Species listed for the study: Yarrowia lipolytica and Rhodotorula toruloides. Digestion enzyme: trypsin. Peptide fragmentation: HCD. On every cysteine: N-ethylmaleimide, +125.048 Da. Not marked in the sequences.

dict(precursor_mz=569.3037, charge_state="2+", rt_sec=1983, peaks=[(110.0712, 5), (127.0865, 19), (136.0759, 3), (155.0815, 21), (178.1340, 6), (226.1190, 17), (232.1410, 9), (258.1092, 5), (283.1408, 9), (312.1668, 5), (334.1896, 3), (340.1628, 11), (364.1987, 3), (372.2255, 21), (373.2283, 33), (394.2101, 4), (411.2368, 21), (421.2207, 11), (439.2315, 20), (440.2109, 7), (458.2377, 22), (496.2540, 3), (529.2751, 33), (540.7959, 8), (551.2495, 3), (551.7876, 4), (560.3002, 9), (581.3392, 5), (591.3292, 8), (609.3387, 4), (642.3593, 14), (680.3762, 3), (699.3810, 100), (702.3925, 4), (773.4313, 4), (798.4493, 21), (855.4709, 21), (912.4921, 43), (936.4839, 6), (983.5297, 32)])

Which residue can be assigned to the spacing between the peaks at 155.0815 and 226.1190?
The residue mass of alanine (A) is 71.0371, which matches the gap of 71.0375.

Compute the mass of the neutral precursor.
Neutral mass = 2 × (m/z − 1.00728) = 1136.593 Da.

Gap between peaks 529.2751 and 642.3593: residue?
A difference of 113.0842 is observed; it matches leucine or isoleucine (L/I), residue mass 113.0841.

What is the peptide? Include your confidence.
1. GPAGGVGIAPEGR, confident, 99%

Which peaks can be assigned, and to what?
mz,ion
127.0865,a2
155.0815,b2
226.1190,b3
232.1410,y2
283.1408,b4
312.1668,a5
340.1628,b5
411.2368,a6
421.2207,b6-H2O
439.2315,b6
458.2377,y4
496.2540,b7
529.2751,y5
540.7959,y12++
560.3002,p-H2O++
581.3392,a8
591.3292,b8-H2O
609.3387,b8
642.3593,y6
680.3762,b9
699.3810,y7
798.4493,y8
855.4709,y9
912.4921,y10
983.5297,y11

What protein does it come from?
ubiquitinyl hydrolase 1 (AAT19DRAFT_12059, A0A2T0AF48, Rhodotorula toruloides), residues 299 to 311 (shared; other genes: 1).